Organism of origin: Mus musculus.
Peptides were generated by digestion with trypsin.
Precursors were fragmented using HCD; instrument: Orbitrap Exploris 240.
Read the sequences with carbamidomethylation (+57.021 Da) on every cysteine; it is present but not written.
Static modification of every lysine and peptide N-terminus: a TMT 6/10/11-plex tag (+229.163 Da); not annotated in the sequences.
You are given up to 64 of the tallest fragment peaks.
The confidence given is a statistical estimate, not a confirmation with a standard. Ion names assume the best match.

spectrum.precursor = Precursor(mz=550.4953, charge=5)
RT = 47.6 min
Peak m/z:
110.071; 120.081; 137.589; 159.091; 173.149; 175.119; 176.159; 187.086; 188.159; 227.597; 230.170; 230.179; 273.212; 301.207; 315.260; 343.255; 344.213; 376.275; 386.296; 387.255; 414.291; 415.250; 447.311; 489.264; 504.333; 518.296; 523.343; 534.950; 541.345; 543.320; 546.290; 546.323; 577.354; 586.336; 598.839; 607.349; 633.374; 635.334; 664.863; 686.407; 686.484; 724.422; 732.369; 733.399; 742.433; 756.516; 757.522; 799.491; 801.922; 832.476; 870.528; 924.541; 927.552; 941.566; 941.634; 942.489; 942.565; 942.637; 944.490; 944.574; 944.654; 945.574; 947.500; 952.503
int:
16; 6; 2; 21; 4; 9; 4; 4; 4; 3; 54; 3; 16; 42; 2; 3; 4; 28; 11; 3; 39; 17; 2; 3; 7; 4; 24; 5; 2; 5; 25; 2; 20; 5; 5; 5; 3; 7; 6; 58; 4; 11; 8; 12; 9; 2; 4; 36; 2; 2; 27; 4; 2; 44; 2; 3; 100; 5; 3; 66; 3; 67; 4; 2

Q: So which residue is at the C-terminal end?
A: Arginine [R].

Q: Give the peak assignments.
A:
mz,ion
175.12,y1+
543.32,y7++
607.35,y8++
664.86,y9++
733.40,y10++
489.26,y10+++
801.92,y11++
534.95,y11+++
952.50,y14++
635.33,y14+++
344.21,b1+
415.25,b2+
546.29,b3+
732.37,b4+
598.84,y8-NH3++
387.26,a2+
518.30,a3+
110.07,imm(H)
159.09,imm(W)
230.17,cleaved tag

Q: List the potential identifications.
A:
1) NAMWLSTIHHDQPMKPLDR - near certain

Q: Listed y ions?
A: y1, y7, y8, y9, y10, y11 and y14.

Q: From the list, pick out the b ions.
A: b1, b2, b3 and b4.